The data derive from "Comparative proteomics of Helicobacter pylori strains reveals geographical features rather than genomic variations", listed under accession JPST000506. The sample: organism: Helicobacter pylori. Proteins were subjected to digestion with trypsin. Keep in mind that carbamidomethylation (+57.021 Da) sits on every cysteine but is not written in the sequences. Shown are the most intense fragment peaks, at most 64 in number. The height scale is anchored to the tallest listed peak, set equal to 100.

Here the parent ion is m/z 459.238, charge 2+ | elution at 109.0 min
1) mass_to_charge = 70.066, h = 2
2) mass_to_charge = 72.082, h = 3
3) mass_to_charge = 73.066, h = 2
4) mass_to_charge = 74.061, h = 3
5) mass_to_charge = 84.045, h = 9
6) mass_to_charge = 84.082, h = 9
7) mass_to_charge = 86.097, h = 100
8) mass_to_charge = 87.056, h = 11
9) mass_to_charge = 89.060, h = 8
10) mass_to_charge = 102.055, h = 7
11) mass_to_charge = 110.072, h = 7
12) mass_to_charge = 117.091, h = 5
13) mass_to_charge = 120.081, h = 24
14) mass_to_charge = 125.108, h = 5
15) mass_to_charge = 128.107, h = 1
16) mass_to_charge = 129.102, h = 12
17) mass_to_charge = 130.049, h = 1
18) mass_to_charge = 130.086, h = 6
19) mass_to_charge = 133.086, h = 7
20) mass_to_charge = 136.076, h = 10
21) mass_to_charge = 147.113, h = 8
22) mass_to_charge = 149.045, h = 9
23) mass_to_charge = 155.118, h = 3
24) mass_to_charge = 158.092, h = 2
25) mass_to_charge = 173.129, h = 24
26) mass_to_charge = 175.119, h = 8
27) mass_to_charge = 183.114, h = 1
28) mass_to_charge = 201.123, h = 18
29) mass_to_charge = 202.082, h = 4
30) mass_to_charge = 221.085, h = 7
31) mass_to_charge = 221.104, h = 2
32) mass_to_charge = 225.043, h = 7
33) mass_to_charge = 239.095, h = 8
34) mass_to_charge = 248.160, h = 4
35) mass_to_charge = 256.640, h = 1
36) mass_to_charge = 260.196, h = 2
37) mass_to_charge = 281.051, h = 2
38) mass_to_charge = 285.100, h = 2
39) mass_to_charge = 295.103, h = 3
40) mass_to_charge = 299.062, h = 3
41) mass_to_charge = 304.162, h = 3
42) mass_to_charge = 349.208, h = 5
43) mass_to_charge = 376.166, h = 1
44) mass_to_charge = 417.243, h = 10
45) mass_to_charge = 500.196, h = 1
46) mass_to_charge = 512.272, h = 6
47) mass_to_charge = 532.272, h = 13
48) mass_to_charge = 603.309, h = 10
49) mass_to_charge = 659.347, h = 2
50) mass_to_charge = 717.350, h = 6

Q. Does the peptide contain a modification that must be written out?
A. No.

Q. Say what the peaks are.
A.
| m/z | ion |
|---|---|
| 86.097 | Imm-L/I |
| 173.129 | a2 |
| 201.123 | b2 |
| 532.272 | y4 |
| 87.056 | Imm-N |
| 417.243 | y3 |
| 603.309 | y5 |
| 84.045 | Imm-E-H2O |
| 175.119 | y1 |
| 102.055 | Imm-E |
| 717.350 | y6 |
| 202.082 | SN internal |
| 304.162 | y2 |
| 158.092 | y1-NH3 |
| 183.114 | b2-H2O |

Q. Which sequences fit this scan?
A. LSNADLER, 0.99